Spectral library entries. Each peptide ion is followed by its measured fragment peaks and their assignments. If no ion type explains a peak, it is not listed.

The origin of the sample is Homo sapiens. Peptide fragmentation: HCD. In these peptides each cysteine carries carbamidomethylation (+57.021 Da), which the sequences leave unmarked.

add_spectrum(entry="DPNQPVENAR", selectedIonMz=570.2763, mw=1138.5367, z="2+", peak_list=[(175.119, 0.06, "y1"), (185.092, 0.19, "a2"), (195.077, 0.02, "b2-18"), (197.129, 0.01, "PV internal"), (212.103, 0.07, "PN internal"), (213.087, 0.12, "b2"), (229.130, 0.01, "y2-17"), (243.109, 0.05, "NQ internal"), (246.156, 0.01, "y2"), (309.119, 0.05, "b3-18"), (310.104, 0.06, "b3-17"), (327.130, 0.12, "b3"), (340.162, 0.05, "PNQ internal"), (343.187, 0.04, "y6^2"), (360.200, 0.05, "y3"), (398.209, 0.06, "y7-18^2"), (407.219, 0.02, "y7^2"), (427.194, 0.02, "a4"), (437.179, 0.02, "b4-18"), (438.164, 0.07, "b4-17"), (455.189, 0.21, "b4"), (455.722, 0.01, "y8-17^2"), (489.243, 0.05, "y4"), (504.251, 0.05, "y9-17^2"), (512.763, 0.05, "y9^2"), (561.270, 0.02, "prec-18^2"), (561.764, 0.05, "prec-17^2"), (588.311, 0.07, "y5"), (668.331, 0.01, "y6-17"), (685.363, 1.00, "y6"), (795.406, 0.01, "y7-18"), (796.397, 0.09, "y7-17"), (813.417, 0.11, "y7"), (910.440, 0.03, "y8-17"), (927.466, 0.07, "y8")])
Posterior probability: 0.99

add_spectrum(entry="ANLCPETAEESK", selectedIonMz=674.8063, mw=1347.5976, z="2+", peak_list=[(129.103, 0.28, "y1-18"), (130.087, 0.07, "y1-17"), (133.044, 0.13, "immonium C(cam)"), (147.113, 0.16, "y1"), (158.093, 0.07, "a2"), (169.061, 0.12, "b2-17"), (173.093, 0.03, "TA internal"), (186.088, 0.89, "b2"), (200.139, 0.06, "NL-28 internal"), (201.088, 0.03, "AE internal"), (216.135, 0.05, "y2-18"), (228.135, 0.05, "NL internal"), (234.146, 0.21, "y2"), (246.128, 0.06, "LC-28 internal"), (271.177, 0.08, "a3"), (274.122, 0.08, "LC internal"), (282.146, 0.06, "b3-17"), (299.172, 0.44, "b3"), (328.152, 0.05, "PET internal"), (345.178, 0.04, "y3-18"), (363.190, 0.04, "y3"), (399.187, 0.04, "PETA internal"), (445.709, 0.07, "y8^2"), (459.205, 0.03, "b4"), (492.229, 0.07, "y4"), (525.727, 0.06, "y9^2"), (528.231, 0.09, "PETAE internal"), (563.270, 0.08, "y5"), (657.273, 0.09, "PETAEE internal"), (664.315, 0.16, "y6"), (793.361, 0.06, "y7"), (872.394, 0.07, "y8-18"), (890.412, 1.00, "y8"), (1050.442, 0.19, "y9"), (1163.532, 0.06, "y10")])
Posterior probability: 0.99

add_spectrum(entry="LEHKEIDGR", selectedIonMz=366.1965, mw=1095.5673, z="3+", peak_list=[(110.072, 0.29, "immonium H"), (112.087, 0.01, "immonium R-17"), (158.093, 0.07, "y1-17"), (175.119, 0.08, "y1"), (215.115, 0.04, "y2-17"), (215.140, 0.24, "a2"), (232.141, 1.00, "y2"), (243.135, 0.04, "b2"), (249.099, 0.28, "EH-18 internal"), (266.162, 0.08, "HK internal"), (267.108, 0.07, "EH internal"), (330.141, 0.04, "y3-17"), (347.168, 0.26, "y3"), (359.200, 0.04, "y6^2"), (362.181, 0.01, "b3-18"), (377.194, 0.09, "EHK-18 internal"), (380.192, 0.01, "b3"), (395.206, 0.04, "EHK internal"), (427.730, 0.16, "y7^2"), (460.253, 0.16, "y4"), (483.247, 0.07, "y8-18^2"), (524.248, 0.02, "EHKE internal"), (571.286, 0.08, "y5-18"), (589.296, 0.39, "y5"), (619.326, 0.01, "b5-18"), (637.332, 0.04, "b5"), (699.387, 0.01, "y6-18"), (717.391, 0.31, "y6")])
Posterior probability: 0.99